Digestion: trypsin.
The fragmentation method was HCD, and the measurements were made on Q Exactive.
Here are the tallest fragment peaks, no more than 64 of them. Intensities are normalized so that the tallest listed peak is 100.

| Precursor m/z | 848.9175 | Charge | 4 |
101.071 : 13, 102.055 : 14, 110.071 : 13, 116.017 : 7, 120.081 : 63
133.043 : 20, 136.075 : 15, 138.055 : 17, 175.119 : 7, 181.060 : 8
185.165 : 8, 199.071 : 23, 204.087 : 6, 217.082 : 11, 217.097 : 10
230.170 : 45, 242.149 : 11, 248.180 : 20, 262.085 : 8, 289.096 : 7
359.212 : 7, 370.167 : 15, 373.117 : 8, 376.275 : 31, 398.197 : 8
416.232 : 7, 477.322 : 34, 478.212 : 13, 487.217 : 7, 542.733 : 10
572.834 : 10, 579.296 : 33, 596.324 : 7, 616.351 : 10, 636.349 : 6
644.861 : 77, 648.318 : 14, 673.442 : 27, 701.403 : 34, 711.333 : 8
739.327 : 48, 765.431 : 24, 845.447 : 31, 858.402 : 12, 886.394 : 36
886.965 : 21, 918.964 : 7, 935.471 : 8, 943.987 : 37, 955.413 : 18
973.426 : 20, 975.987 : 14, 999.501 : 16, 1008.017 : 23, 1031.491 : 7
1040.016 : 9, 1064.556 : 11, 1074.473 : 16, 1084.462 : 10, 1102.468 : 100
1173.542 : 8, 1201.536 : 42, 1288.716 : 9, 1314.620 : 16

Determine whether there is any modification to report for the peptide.
Yes, specifically a TMT 6/10/11-plex tag on the N-terminus, carbamidomethylation on C4, oxidation on M12, carbamidomethylation on C13 and a TMT 6/10/11-plex tag on K25.

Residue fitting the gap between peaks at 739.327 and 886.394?
They sit 147.067 apart, and that matches phenylalanine (F) (residue mass 147.068).

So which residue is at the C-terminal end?
Lysine (K).

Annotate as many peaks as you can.
  376.275 y1 +K[TMT6plex]
  477.322 y2 +T
  673.442 y4 +PV
  572.834 y8(2+)
  616.351 y9(2+) +S
  1288.716 y10 +G
  644.861 y10(2+)
  701.403 y11(2+) +I
  765.431 y12(2+) +Q
  845.447 y13(2+) +C[Carbamidomethyl]
  918.964 y14(2+) +M[Oxidation]
  975.987 y15(2+) +N
  1040.016 y16(2+) +Q
  359.212 b1 +[TMT6plex]-E
  416.232 b2 +G
  579.296 b3 +Y
  739.327 b4 +C[Carbamidomethyl]
  886.394 b5 +F
  973.426 b6 +S
  1102.468 b7 +E
  1201.536 b8 +V
  1314.620 b9 +L
  636.349 y10-NH3(2+)
  886.965 y14-CH4SO(2+)
  943.987 y15-CH4SO(2+)
  1008.017 y16-CH4SO(2+)
  955.413 b6-H2O
  1084.462 b7-H2O
  711.333 a4
  858.402 a5
  1074.473 a7
  1173.542 a8
  199.071 SE-H2O internal
  217.082 SE internal
  242.149 LQ internal
  262.085 NM[Oxidation] internal
  289.096 C[Carbamidomethyl]Q internal
  101.071 immonium Q
  102.055 immonium E
  120.081 immonium F
  133.043 immonium C(cam)
  136.075 immonium Y
  230.170 whole tag

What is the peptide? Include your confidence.
#1 [TMT6plex]-EGYC[Carbamidomethyl]FSEVLQNM[Oxidation]C[Carbamidomethyl]QIGSSNRNPVTK[TMT6plex], probability 99%